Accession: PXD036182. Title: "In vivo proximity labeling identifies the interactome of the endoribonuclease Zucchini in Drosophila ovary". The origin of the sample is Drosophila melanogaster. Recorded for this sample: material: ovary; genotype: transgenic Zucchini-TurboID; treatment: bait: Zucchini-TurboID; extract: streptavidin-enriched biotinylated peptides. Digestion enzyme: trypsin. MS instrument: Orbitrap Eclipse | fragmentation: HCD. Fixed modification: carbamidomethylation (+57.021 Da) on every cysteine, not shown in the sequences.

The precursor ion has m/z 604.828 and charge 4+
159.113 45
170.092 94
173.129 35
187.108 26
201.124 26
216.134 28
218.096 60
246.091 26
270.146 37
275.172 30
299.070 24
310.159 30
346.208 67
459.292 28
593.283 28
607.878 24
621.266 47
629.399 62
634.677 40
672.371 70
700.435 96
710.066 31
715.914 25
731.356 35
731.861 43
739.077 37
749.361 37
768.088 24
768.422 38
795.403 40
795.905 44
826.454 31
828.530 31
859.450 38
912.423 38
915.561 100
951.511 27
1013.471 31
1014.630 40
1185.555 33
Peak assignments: y2 +QK at 275.172, y3 +A at 346.208, y5 +CD at 621.266, y6 +K at 749.361, y7 +Y at 912.423, y8 +T at 1013.471, y10 +TA at 1185.555, y10++ at 593.283, y12++ +YI at 731.356, y13++ +K at 795.403, y14++ +K at 859.450, y16++ +AI at 951.511, y16+++ at 634.677, y17+++ +L at 672.371, y18+++ +L at 710.066, y19+++ +S at 739.077, y20+++ +S at 768.088, y12++ iso1 at 731.861, y20+++ iso1 at 768.422, y13++ iso1 at 795.905
Best match: GGSSLLAIKKYITATYKCDAQK
Conf.: almost certain
Elemental formula: C107H178N28O33S
Calculated monoisotopic mass: 2415.2832 Da
Explained intensity: 47%
Bonds covered: 15 of 21
Neutral mass: 2415.283 Da
Another precursor seems to contribute: NMSVIAHVDHGKSTLTDSLVSKAGIIAGAK/5 at m/z 604.93, with b2 at 246.091, y5 at 459.292, y7 at 629.399, y8 at 700.435, y9 at 828.530, y10 at 915.561, y11 at 1014.630